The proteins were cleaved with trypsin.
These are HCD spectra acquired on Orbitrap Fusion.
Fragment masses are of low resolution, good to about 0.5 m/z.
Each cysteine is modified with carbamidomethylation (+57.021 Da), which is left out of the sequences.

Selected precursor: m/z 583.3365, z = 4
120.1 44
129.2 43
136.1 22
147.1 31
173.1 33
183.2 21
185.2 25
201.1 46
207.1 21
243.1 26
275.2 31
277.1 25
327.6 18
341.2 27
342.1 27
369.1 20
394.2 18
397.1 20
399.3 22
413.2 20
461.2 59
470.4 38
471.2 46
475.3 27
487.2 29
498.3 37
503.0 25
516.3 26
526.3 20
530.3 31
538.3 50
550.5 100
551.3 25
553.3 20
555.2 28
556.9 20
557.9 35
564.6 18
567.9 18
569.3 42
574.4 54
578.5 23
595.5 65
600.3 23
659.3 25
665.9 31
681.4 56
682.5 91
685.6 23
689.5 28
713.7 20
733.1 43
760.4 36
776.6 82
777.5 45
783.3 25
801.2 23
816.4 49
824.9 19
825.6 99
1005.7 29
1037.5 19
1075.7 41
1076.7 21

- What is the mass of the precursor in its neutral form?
  With 1.00728 as the proton mass, (m/z − 1.00728) × 4 = 2329.317 Da.

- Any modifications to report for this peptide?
  No, none.

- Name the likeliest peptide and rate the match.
  VKLEVLPSFELADLSDVSIKK
How sure: 0.99

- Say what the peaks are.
  147.1 y1+ +K | 275.2 y2+ +K | 475.3 y4+ +SI | 574.4 y5+ +V | 689.5 y6+ +D | 503.0 y9++ +DLS | 1075.7 y10+ +A | 538.3 y10++ | 397.1 y11+++ +L | 659.3 y12++ +E | 733.1 y13++ +F | 824.9 y15++ +PS | 550.5 y15+++ | 341.2 b3+ +VKL | 470.4 b4+ +E | 569.3 b5+ +V | 682.5 b6+ +L | 342.1 b6++ | 129.2 y1-H2O+ | 776.6 y7+ or y14++ | 120.1 imm F | 1076.7 y10+ 13C